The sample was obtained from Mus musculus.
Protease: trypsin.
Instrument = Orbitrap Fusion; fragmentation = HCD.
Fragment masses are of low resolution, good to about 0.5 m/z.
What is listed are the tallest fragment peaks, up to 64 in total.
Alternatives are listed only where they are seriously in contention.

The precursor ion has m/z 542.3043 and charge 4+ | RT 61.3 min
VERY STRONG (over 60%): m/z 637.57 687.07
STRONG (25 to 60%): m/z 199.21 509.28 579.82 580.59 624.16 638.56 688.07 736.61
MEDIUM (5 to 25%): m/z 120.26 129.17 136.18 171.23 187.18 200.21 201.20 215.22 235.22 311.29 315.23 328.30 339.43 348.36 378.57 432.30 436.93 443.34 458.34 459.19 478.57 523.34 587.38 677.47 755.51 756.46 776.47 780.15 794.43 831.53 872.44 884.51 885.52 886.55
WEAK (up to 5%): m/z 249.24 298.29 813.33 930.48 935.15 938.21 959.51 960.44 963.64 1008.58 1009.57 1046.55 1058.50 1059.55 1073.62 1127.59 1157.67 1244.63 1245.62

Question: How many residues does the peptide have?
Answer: 20 residues in total.

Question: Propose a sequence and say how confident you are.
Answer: VPTPNVSVVDLTCRLEKPAK
Probability correct: 99%

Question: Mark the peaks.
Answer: 129.17 y1-H2O | 315.23 y3 | 443.34 y4 | 458.34 y12³⁺ | 509.28 b5 | 523.34 y9²⁺ | 579.82 y10²⁺ | 624.16 y17³⁺ | 637.57 y11²⁺ | 677.47 b7-H2O | 687.07 y12²⁺ | 736.61 y13²⁺ | 776.47 b8-H2O | 780.15 y14²⁺ | 794.43 b8 | 935.15 y17²⁺ | 1008.58 b10 | 1009.57 b10 isotope

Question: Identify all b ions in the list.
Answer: b5, b8 and b10.